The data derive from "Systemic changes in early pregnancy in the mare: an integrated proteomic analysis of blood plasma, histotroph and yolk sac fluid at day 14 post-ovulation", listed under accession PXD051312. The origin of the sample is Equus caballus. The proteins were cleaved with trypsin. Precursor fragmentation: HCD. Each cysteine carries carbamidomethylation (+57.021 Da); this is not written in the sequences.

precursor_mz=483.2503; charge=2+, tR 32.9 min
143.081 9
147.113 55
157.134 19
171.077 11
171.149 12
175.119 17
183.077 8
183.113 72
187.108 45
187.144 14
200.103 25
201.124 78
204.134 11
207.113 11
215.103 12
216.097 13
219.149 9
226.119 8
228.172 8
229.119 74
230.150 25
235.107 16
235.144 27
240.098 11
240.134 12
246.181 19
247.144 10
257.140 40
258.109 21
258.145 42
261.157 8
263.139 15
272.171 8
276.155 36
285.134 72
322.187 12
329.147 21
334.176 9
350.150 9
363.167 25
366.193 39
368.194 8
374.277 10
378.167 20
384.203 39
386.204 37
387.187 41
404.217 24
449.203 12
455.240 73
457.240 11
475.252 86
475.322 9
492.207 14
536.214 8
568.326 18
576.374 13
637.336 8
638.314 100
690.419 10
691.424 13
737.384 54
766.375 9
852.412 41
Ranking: {"LDVYAQEK": "99%"}
Calculated monoisotopic mass: 964.4866 Da
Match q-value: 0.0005
Measured neutral mass: 964.486 Da
Residues the ladder does not order: none
Fragment annotation:
mz,ion
147.113,y1
276.155,y2
404.217,y3
475.252,y4
638.314,y5
737.384,y6
852.412,y7
229.119,b2
258.145,y2-H2O
386.204,y3-H2O
387.187,y3-NH3
457.240,y4-H2O
201.124,a2
187.108,int(DV-CO)
200.103,int(AQ)
207.113,int(YA-CO)
215.103,int(DV)
235.107,int(YA)
235.144,int(VY-CO)
240.098,int(QE-H2O)
258.109,int(QE)
263.139,int(VY)
329.147,int(AQE)
334.176,int(VYA)
363.167,int(YAQ)
378.167,int(DVY)
449.203,int(DVYA)
492.207,int(YAQE)
Likely also present: HFVALSTNTTKVK [z=3] - y2 246.181, b2 285.134, y3 374.277, b3 384.203, b4 455.240, y4 475.322, b5 568.326, y5 576.374, y6 690.419